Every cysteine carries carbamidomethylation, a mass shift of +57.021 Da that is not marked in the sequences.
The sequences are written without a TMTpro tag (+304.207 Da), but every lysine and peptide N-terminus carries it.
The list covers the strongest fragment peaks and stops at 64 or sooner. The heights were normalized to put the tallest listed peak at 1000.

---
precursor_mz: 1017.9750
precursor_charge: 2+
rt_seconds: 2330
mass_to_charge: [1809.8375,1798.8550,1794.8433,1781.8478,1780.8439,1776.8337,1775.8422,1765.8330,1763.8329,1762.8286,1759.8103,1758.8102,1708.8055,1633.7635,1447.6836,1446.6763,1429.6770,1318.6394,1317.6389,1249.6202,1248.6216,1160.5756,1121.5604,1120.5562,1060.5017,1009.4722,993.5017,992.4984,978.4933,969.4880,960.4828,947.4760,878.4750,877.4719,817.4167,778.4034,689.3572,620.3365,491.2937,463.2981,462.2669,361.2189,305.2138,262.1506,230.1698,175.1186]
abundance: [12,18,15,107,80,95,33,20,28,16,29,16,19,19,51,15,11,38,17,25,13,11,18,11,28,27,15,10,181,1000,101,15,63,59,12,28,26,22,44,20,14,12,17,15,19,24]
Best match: WES[Phospho]QQDVSQTTVSR
Estimated confidence: almost certain, 99%
Other possibilities: none
Elemental formula: C76[13C]7H133N22[15N]2O33P | Monoisotopic mass: 2033.9380 Da | Intensity explained: 18% | Bonds covered: 11 of 13 | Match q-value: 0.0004
Fragment matches:
y8+ iso1: 878.4750
y8+: 877.4719
b1+: 491.2937
y7+: 778.4034
b6-H3PO4+: 1060.5017
b3-H3PO4+: 689.3572
y1+: 175.1186
b2+: 620.3365
a1+: 463.2981
intact tag: 305.2138
y12-H3PO4+: 1317.6389
y2+: 262.1506
y13-H3PO4+: 1446.6763
y4+: 462.2669
y11+: 1248.6216
y3+: 361.2189
b4-H3PO4+: 817.4167
y10+: 1120.5562
y9+: 992.4984

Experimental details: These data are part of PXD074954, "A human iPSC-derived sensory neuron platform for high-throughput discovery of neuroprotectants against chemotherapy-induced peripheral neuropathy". Origin (species): Homo sapiens. The sample: run type: fraction series; extract: Fe-NTA phosphopeptide enrichment; fraction: 21. The protein sample was treated with trypsin for digestion. The instrument in this experiment was Orbitrap Ascend; ions were fragmented by HCD.